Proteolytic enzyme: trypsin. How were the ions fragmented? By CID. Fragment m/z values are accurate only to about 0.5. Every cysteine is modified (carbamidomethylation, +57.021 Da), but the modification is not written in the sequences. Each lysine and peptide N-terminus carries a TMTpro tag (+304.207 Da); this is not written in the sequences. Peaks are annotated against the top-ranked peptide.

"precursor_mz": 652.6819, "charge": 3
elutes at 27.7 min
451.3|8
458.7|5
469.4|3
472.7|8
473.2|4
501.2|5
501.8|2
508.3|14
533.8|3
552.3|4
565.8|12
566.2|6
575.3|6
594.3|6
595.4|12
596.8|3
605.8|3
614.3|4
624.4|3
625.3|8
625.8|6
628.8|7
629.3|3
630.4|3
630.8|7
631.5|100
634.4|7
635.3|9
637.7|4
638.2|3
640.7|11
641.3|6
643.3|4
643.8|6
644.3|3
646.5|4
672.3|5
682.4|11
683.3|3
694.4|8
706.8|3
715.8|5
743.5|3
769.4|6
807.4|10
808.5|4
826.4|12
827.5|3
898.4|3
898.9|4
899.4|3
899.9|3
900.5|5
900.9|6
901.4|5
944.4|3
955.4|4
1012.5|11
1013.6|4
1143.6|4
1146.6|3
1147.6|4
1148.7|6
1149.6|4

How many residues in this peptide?
13 residues long.

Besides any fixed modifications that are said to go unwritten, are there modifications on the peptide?
Yes. Reportable: oxidation on M2.

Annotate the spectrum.
451.3 y(1) +K; 508.3 y(2) +G; 595.4 y(3) +S; 682.4 y(4) +S; 769.4 y(5) +S; 826.4 y(6) +G; 955.4 y(7) +E; 1012.5 y(8) +G; 575.3 y(9)^2 +H; 631.5 y(10)^2 +L; 694.4 b(3) +LM[Oxidation]E; 807.4 b(4) +L; 944.4 b(5) +H; 501.2 b(6)^2 +G; 565.8 b(7)^2 +E; 594.3 b(8)^2 +G; 683.3 y(4) 13C; 808.5 b(4) 13C; 827.5 y(6) 13C; 1013.6 y(8) 13C

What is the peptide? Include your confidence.
LM[Oxidation]ELHGEGSSSGK - very high, 99%

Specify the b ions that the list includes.
b3, b4, b5, b6, b7 and b8.

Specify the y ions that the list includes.
y1, y2, y3, y4, y5, y6, y7, y8, y9 and y10.

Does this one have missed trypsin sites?
Count: 0.

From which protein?
Small ribosomal subunit protein eS1 (RPS3A, P61247), residues 228 to 240.